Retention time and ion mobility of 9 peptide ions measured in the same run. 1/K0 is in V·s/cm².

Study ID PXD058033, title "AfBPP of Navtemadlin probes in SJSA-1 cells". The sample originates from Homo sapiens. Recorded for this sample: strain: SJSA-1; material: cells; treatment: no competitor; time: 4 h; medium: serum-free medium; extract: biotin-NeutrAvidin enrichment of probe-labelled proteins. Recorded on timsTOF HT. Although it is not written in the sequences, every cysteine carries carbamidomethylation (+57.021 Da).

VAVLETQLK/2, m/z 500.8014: 8.2 min, 1/K0 0.877
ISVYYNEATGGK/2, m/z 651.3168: 7.6 min, 1/K0 0.982
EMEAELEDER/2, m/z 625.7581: 6.8 min, 1/K0 0.973
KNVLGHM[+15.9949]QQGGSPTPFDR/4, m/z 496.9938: 6.8 min, 1/K0 0.899
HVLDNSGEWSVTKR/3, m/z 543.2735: 7.5 min, 1/K0 0.908
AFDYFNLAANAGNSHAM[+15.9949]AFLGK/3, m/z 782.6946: 17.1 min, 1/K0 0.984
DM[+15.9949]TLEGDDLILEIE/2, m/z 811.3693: 20.1 min, 1/K0 1.078
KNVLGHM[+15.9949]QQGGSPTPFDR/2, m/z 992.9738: 6.8 min, 1/K0 1.175
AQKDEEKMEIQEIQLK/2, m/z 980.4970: 8.1 min, 1/K0 1.174